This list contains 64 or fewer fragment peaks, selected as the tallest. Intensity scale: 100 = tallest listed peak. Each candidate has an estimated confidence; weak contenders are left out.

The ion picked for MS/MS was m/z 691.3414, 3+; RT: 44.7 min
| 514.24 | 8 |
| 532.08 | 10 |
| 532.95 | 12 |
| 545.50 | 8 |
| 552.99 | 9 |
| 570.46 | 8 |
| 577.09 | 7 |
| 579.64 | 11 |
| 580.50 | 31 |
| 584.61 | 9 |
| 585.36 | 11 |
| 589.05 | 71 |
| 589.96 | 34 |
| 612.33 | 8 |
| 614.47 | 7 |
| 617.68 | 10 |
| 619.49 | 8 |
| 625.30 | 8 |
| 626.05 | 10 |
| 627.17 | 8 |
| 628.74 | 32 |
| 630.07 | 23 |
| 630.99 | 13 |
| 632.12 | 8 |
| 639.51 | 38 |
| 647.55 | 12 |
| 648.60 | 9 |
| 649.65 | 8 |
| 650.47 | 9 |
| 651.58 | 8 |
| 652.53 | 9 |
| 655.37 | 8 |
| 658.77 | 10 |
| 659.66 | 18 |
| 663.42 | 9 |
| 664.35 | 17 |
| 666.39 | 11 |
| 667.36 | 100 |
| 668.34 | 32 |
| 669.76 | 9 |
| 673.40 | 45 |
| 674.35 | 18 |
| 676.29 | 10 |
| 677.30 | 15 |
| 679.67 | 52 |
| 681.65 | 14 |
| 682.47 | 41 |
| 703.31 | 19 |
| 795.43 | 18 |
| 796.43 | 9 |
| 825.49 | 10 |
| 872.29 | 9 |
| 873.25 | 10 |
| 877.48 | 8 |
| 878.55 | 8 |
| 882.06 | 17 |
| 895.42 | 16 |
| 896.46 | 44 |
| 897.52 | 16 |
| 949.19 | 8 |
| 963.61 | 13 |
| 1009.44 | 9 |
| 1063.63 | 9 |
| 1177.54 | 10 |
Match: LGHNEQDTPALTQPLM(+15.99)YK
How sure: very high
Formula: C90H142N24O30S | Matched intensity: 37% | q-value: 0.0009 | Neutral mass: 2071.002 Da | Order taken from the database: L1-T8, P9-A10, L15-M16
Ion assignments:
667.36 y5
589.05 b11^2+
896.46 y7
639.51 b12^2+
668.34 y5 isotope
703.31 b13^2+
795.43 y6
882.06 b16^2+
897.52 y7 isotope
895.42 b8
963.61 b17^2+
1009.44 y8
796.43 y6 isotope
570.46 y4

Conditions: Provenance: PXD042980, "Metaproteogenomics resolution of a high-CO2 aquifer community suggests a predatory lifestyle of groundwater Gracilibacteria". Metaproteogenomics of a high-CO2 cold-water geyser groundwater community enriched in Gracilibacteria, sampled over a 12-day time series. Groundwater was sequentially filtered onto 0.2-µm and 0.1-µm filters; metaproteomes were measured for a time series of 0.2-µm filters, pooled size fractions and a bulk 0.1-µm filter to infer Gracilibacteria lifestyle from expressed proteins. Conditions of this sample: organism: groundwater microbial community; material: filtered groundwater biomass; setting: high-CO2 cold-water geyser groundwater; extract: SDS protein extract, in-gel tryptic digest. The proteins were cleaved with trypsin. Acquisition: CID on LTQ Orbitrap Elite. The fragment scans are low resolution (about ±0.5 m/z).